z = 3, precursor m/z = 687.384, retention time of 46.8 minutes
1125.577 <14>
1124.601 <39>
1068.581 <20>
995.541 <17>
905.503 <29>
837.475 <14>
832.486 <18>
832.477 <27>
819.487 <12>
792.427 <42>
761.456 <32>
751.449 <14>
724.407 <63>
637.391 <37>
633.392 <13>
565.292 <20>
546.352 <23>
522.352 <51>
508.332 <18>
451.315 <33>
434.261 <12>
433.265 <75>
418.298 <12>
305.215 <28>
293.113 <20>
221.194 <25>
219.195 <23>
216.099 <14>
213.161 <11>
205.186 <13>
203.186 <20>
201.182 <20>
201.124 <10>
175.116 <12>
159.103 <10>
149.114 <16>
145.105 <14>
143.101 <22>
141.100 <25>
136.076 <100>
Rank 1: (+304.21)-QISQAYEVLSDAK(+304.21) (confidence 0.99)
Modified residues: an iTRAQ 8-plex tag on the N-terminus and an iTRAQ 8-plex tag on K13; Chemical formula: C77[13C]14H150N22[15N]2O29; Explained intensity: 55%; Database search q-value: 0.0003; Protein: DnaJ homolog subfamily A member 1 (DNAJA1, P31689); Protein positions: 47-59; Precursor neutral mass: 2059.130 Da; Residues the ladder does not order: V8-L9
Matched peaks:
- immonium Y, 136.076
- internal IS, 201.124
- internal SQ, 216.099
- internal YE, 293.113
- b1, 433.265
- y1, 451.315
- y2, 522.352
- b2, 546.352
- b3, 633.392
- y3, 637.391
- y4, 724.407
- b4, 761.456
- y5-18, 819.487
- b5, 832.486
- b6, 995.541
- b7, 1124.601

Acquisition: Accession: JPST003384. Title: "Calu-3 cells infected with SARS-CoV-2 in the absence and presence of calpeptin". The sample originates from Homo sapiens. The study examines how the proteome of the human lung adenocarcinoma cell line Calu-3 changes on SARS-CoV-2 infection. Infection was done with and without calpeptin, a cysteine protease inhibitor that acts on the viral protease Mpro and on host cathepsin L and calpain. Each sample was fractionated, apparently by cation exchange, and the fractions were analysed by LC-MS/MS. Cell lysate proteins digested and fractionated (apparently cation exchange, CEX fractions); 85 min LC gradient on a TripleTOF 5600. Sample conditions: strain: Calu-3; material: cells. Enzyme: trypsin. What were the spectra measured on? TripleTOF 5600.